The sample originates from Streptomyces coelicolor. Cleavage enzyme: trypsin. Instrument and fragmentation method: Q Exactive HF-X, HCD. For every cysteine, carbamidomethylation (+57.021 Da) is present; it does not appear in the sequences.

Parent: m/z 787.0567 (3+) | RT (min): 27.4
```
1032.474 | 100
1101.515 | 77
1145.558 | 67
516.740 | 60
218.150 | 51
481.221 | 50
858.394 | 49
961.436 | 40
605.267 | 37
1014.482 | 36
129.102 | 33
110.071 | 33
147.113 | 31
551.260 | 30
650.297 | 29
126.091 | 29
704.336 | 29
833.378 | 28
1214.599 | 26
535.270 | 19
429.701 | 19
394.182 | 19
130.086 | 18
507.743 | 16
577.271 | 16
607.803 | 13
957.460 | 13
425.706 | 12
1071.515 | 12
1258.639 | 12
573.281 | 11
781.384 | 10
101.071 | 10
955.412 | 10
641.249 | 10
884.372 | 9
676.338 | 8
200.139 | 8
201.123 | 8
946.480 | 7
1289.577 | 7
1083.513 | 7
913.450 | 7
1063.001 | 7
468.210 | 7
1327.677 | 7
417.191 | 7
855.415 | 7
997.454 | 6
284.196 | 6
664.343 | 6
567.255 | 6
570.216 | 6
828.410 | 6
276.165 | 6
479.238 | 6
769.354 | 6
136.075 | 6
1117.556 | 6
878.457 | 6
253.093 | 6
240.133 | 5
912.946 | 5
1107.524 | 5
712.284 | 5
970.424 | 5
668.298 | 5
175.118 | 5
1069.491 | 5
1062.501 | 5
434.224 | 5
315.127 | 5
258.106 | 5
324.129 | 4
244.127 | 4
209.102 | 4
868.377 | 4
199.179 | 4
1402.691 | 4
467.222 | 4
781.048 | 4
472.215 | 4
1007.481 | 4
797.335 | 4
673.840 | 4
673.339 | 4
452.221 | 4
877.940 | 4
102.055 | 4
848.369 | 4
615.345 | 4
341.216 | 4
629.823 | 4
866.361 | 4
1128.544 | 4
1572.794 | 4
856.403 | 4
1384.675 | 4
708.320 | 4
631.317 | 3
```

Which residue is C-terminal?
K (lysine).

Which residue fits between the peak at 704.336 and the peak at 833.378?
A residue mass of 129.043, that of glutamate (E), matches the observed gap of 129.042.

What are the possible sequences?
(pyro)-QGEK(ac)HVEQALISGVAHDTSEAK
P(correct): 99%
Next best: n/a

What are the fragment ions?
101.07 = imm Q; 102.06 = imm E; 110.07 = imm H; 126.09 = imm K(ac)-17; 129.10 = y1-18; 130.09 = y1-17; 147.11 = y1; 200.14 = y2-18; 201.12 = y2-17; 209.10 = y4-17^2; 218.15 = y2; 244.13 = internal SGV; 253.09 = internal HD; 258.11 = internal EQ; 324.13 = internal AHD; 394.18 = y7^2; 417.19 = b7^2; 429.70 = y8^2; 434.22 = y4; 468.21 = b4; 472.22 = b8-18^2; 479.24 = y9^2; 481.22 = b8^2; 507.74 = y10^2; 516.74 = b9^2; 535.27 = y5; 551.26 = y11^2; 573.28 = b10^2; 577.27 = a5; 605.27 = b5; 607.80 = y12^2; 629.82 = b11^2; 650.30 = y6; 664.34 = y13^2; 673.34 = b12^2; 673.84 = b12^2 isotope; 676.34 = a6; 704.34 = b6; 781.05 = precursor-18^3; 781.38 = precursor-17^3; 828.41 = y16^2; 833.38 = b7; 858.39 = y8; 877.94 = y17^2; 912.95 = b17^2; 913.45 = b17^2 isotope; 946.48 = y18^2; 957.46 = y9; 961.44 = b8; 997.45 = y10-17; 1014.48 = y10; 1032.47 = b9; 1062.50 = b20-18^2; 1063.00 = b20-17^2; 1071.52 = b20^2; 1083.51 = y11-18; 1101.52 = y11; 1117.56 = a10; 1145.56 = b10; 1214.60 = y12; 1258.64 = b11; 1327.68 = y13; 1384.68 = b13-18; 1402.69 = b13; 1572.79 = b15